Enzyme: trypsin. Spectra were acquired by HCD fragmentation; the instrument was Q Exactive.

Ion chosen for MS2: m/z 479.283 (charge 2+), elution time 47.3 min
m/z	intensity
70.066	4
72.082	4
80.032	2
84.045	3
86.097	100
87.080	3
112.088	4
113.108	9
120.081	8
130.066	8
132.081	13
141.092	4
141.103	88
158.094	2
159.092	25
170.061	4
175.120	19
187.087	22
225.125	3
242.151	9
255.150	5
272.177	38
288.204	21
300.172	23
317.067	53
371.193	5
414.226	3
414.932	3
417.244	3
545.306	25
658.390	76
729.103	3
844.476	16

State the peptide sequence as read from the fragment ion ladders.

The precursor has m/z 479.283 and charge 2+, which gives a neutral mass of 956.551 Da.

Beginning at water plus a proton (19.018), read the y ions from the C-terminus:
y1 175.120: +156.102 = R
y2 288.204: +113.084 = L/I
y3 417.244: +129.040 = E
y4 545.306: +128.062 = Q
y5 658.390: +113.084 = L/I
y6 844.476: +186.086 = W
How far from the last y ion to MH+? 113.08 = L/I

So the match is LWLQELR, and its mass works out to 956.544 Da. These steps cannot tell L from I.

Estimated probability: 99%
Explained peaks: 84.045 [Imm-E-H2O]; 86.097 [Imm-L/I]; 112.088 [Imm-R-NH3]; 158.094 [y1-NH3]; 159.092 [Imm-W]; 175.120 [y1]; 242.151 [internal LQ]; 272.177 [a2]; 288.204 [y2]; 300.172 [b2]; 371.193 [internal LQE]; 414.226 [y6-NH3++]; 417.244 [y3]; 545.306 [y4]; 658.390 [y5]; 844.476 [y6]